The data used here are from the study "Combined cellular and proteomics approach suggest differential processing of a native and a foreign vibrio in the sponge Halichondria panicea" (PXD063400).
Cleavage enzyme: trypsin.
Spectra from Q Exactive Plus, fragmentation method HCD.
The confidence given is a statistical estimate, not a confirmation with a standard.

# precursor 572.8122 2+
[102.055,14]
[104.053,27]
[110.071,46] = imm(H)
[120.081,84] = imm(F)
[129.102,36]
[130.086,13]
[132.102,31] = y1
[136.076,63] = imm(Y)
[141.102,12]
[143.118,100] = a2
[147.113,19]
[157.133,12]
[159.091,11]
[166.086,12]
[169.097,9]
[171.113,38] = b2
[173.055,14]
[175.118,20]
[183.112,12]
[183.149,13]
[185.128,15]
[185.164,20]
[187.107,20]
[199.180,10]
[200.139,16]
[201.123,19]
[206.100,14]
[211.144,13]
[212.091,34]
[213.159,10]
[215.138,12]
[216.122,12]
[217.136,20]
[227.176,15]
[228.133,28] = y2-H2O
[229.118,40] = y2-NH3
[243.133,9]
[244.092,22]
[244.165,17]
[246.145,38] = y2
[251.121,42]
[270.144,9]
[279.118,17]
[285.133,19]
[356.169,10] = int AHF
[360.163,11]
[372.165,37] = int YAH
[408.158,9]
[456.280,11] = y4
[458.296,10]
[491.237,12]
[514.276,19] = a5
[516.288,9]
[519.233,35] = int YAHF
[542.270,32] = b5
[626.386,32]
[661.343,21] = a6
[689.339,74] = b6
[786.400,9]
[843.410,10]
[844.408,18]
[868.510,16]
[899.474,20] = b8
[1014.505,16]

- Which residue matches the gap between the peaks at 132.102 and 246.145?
  The gap comes to 114.043. The residue that fits is asparagine (N), residue mass 114.043.

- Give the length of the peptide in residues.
  It contains 10 residues.

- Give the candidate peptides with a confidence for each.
  AVYAHFPINL
Reliability: confident